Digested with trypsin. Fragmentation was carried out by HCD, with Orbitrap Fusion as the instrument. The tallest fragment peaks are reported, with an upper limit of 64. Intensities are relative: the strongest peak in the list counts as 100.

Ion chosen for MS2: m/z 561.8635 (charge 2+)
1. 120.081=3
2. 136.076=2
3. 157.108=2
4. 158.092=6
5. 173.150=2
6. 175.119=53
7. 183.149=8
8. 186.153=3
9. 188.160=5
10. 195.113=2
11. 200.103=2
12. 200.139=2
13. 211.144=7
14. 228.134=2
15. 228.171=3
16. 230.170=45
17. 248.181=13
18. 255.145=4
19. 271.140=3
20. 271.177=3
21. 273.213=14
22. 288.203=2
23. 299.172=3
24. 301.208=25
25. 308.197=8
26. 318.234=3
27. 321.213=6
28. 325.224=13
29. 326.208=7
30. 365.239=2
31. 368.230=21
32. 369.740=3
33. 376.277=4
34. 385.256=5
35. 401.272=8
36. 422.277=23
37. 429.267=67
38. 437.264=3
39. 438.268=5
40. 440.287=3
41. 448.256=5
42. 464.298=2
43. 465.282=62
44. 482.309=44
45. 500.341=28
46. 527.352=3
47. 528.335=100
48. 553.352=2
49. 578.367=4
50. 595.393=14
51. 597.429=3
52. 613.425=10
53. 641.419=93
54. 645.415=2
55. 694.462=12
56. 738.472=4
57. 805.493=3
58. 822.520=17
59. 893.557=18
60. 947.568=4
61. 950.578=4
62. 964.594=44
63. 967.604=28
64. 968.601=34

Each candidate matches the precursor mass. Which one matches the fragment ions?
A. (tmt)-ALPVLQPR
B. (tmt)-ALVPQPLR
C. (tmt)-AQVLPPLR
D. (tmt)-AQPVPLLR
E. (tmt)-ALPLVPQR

Candidate C, (tmt)-AQVLPPLR. Ion matches (b and y): 3 for A, 6 for B, 12 for C, 6 for D and 3 for E.

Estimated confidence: 0.99
Assignments: 175.119 -> y1, 288.203 -> y2, 385.256 -> y3, 482.309 -> y4, 595.393 -> y5, 694.462 -> y6, 822.520 -> y7, 301.208 -> b1, 429.267 -> b2, 528.335 -> b3, 641.419 -> b4, 738.472 -> b5, 157.108 -> y1-H2O, 158.092 -> y1-NH3, 271.177 -> y2-NH3, 368.230 -> y3-NH3, 464.298 -> y4-H2O, 465.282 -> y4-NH3, 578.367 -> y5-NH3, 805.493 -> y7-NH3, 273.213 -> a1, 401.272 -> a2, 500.341 -> a3, 613.425 -> a4, 553.352 -> precursor-NH3^2, 183.149 -> int(LP-CO), 195.113 -> int(PP), 200.139 -> int(QV-CO), 211.144 -> int(LP), 228.134 -> int(QV), 308.197 -> int(LPP), 230.170 -> intact tag